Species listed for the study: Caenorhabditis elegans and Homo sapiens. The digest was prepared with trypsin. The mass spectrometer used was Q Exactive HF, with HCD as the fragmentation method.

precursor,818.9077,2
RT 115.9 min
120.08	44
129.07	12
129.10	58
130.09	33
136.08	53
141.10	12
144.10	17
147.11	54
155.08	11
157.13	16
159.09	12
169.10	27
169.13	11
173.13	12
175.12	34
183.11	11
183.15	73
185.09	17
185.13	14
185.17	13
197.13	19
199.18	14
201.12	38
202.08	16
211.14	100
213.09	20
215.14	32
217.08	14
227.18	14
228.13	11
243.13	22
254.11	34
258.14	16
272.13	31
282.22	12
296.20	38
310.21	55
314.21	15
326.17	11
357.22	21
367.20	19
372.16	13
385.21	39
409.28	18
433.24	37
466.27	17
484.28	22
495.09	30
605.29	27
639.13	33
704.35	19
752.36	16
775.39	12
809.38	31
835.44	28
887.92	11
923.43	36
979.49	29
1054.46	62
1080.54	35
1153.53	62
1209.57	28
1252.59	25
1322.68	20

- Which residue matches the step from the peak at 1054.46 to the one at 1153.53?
  A difference of 99.07 is observed; it matches valine (V), residue mass 99.07.

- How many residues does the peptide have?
  16 amino acid residues.

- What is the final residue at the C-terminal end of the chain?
  K = lysine.

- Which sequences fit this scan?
    SSPLVVMNGFGDGTQK - 0.99

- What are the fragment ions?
  147.11 = y1, 433.24 = y4, 605.29 = y6, 752.36 = y7, 809.38 = y8, 923.43 = y9, 1054.46 = y10, 1153.53 = y11, 1252.59 = y12, 775.39 = y15^2+, 272.13 = b3, 385.21 = b4, 484.28 = b5, 129.10 = y1-H2O, 130.09 = y1-NH3, 258.14 = y2-NH3, 254.11 = b3-H2O, 367.20 = b4-H2O, 466.27 = b5-H2O, 357.22 = a4, 310.21 = internal PLV, 409.28 = internal PLVV, 120.08 = immonium F

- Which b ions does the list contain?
  b3, b4 and b5.

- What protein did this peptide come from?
  Brix domain-containing protein (lpd-6, O44991, Caenorhabditis elegans), residues 164 to 179.

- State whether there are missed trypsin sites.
  No missed cleavages.